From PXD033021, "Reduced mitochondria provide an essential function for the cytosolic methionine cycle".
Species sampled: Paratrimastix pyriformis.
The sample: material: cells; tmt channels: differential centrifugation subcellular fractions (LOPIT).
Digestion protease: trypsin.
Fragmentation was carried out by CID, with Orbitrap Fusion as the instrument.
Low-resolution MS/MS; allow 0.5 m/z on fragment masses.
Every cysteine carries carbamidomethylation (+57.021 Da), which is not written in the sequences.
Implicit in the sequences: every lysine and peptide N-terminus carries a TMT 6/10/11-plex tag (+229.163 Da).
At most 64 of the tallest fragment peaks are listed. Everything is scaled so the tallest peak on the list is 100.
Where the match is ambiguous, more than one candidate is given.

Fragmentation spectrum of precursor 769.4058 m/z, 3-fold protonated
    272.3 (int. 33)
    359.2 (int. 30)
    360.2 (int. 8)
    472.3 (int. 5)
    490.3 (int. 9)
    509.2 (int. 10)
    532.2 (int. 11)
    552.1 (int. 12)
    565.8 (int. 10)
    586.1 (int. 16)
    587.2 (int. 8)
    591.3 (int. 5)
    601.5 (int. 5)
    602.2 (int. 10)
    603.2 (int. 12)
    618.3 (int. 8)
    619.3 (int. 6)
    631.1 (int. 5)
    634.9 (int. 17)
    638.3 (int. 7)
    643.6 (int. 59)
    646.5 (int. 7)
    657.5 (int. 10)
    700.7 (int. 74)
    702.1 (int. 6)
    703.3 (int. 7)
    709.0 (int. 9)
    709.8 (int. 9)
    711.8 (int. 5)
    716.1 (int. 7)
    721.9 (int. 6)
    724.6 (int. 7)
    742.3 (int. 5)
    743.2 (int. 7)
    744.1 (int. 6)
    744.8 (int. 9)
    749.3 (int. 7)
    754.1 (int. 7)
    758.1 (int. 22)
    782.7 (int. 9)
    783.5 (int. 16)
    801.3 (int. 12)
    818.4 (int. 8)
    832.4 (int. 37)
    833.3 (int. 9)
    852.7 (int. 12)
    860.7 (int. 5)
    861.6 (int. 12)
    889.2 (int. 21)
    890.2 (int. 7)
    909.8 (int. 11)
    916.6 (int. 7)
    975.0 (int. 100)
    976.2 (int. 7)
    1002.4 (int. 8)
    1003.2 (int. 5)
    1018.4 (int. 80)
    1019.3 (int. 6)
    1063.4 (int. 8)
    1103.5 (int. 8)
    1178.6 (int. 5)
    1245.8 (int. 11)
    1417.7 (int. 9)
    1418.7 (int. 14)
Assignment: GGDATAVDWTTIFVGNLSPR
Estimated confidence: near certain, 99%
Lower-ranked matches: n/a
Elemental formula: C100[13C]4H161N26[15N]O32; Calculated mass: 2305.1906 Da; Share of listed intensity explained: 63%; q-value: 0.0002; From protein: Polyadenylate binding protein (PAPYR_11315, A0ABQ8U9P5); Location: 231-250; Stretches of unproven order: G1-T5, D8-T10, P19-R20
Marked peaks: 975.0: b17++ | 1018.4: b18++ | 700.7: b12-H2O++ | 643.6: b11-H2O++ or y6 | 832.4: b14++ | 272.3: y2 | 359.2: y3 | 889.2: y16++ or y8 | 586.1: y5 | 801.3: b7 | 603.2: y11++ or a5 | 602.2: b10++ | 709.8: b12++ | 744.8: y13-NH3++ or y13-H2O++ | 782.7: b13++ | 1417.7: b12 | 360.2: y3 M+1 | 1103.5: y10 | 587.2: y5 M+1 | 1002.4: y9 | 702.1: b6 | 742.3: y7 | 631.1: b5 | 1003.2: y9 M+1 | 472.3: y4